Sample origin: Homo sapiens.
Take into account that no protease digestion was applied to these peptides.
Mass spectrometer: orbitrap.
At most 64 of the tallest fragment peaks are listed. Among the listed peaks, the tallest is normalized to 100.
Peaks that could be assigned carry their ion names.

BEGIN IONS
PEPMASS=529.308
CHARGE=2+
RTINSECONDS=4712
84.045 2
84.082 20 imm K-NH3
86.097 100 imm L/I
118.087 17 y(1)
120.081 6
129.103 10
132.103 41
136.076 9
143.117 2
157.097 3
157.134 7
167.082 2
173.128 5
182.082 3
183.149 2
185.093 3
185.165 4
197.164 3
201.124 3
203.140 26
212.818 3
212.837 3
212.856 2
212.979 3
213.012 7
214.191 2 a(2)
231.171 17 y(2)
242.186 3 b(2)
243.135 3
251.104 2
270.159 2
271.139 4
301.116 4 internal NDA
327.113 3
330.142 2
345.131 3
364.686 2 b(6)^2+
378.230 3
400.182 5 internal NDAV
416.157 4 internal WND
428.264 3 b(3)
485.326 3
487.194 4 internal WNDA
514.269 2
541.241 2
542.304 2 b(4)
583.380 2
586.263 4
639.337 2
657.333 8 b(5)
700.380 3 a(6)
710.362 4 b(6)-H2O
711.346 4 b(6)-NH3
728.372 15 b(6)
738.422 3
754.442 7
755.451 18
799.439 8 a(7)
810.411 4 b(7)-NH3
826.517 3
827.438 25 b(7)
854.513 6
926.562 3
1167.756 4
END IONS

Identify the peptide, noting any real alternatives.
KLWNDAVIV
Confidence: near certain, 99%
Lower-ranked matches: n/a

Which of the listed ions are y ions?
y1 and y2.

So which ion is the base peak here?
At m/z 86.097: imm L/I, corresponding to the immonium ion of leucine or isoleucine.